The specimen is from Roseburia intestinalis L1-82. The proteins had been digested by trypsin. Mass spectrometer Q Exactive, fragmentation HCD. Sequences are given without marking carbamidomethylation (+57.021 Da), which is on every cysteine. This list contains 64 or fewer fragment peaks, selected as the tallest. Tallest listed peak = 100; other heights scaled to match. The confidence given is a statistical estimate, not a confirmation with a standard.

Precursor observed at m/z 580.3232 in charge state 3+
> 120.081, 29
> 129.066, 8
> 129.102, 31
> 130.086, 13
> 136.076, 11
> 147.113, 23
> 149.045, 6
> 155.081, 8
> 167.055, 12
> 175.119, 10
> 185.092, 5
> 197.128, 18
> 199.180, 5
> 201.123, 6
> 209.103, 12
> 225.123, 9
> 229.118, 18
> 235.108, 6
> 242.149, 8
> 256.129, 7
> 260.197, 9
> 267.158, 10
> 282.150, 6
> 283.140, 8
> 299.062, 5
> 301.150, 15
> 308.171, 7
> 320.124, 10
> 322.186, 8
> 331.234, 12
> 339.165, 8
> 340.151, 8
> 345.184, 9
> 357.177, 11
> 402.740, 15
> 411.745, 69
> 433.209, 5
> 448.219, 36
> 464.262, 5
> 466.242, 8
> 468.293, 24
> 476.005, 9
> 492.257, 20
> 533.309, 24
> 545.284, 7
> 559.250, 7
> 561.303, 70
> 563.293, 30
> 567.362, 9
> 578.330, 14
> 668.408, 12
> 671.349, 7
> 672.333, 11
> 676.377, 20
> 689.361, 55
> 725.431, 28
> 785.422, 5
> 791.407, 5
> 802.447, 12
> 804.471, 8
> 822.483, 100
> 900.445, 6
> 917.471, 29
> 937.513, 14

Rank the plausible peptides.
KGDFIQIDPGTVHAIK, probability 0.99

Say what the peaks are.
y8 at 822.483 | b5 at 561.303 | y8^2 at 411.745 | b6 at 689.361 | b4 at 448.219 | y1-H2O at 129.102 | int(PGTVHA) at 563.293 | b8 at 917.471 | imm F at 120.081 | y7 at 725.431 | y4 at 468.293 | a5 at 533.309 | y1 at 147.113 | int(PGTVH) at 492.257 | int(ID) at 229.118 | y8-H2O^2 at 402.740 | b3 at 301.150 | y9 at 937.513 | y1-NH3 at 130.086 | b7 at 802.447 | y6 at 668.408 | int(HA) at 209.103 | y3 at 331.234 | b6-NH3 at 672.333 | int(QID) at 357.177 | int(GDF) at 320.124 | y5 at 567.362 | b6^2 at 345.184 | y2 at 260.197 | b3-H2O at 283.140 | int(PG) at 155.081 | int(HAI) at 322.186 | y8-H2O at 804.471 | int(IQ) at 242.149 | b6-H2O at 671.349 | int(PGT) at 256.129 | int(VHA) at 308.171 | b8-NH3 at 900.445 | int(TV) at 201.123 | b7-NH3 at 785.422 | int(GDFI) at 433.209